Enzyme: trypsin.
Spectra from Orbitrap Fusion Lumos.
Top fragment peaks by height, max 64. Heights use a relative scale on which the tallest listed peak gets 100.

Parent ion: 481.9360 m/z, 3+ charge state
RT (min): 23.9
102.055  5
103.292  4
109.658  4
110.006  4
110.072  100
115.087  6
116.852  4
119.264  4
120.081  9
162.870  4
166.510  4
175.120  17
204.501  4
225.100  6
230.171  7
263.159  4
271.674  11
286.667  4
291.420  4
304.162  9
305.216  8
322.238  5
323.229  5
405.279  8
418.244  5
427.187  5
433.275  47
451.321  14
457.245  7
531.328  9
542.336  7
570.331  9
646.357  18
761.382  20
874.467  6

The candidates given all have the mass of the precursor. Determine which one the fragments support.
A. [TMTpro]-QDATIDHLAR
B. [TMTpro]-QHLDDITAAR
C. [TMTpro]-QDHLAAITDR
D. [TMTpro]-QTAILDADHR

[TMTpro]-QHLDDITAAR, candidate B.

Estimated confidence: high, 99%
Fragment assignments: imm(H) (110.072) | y1 (175.120) | tag ion (305.216) | a1 (405.279) | y4 (418.244) | b1 (433.275) | b5^2 (457.245) | y5 (531.328) | a2 (542.336) | b2 (570.331) | y6 (646.357) | y7 (761.382) | y8 (874.467)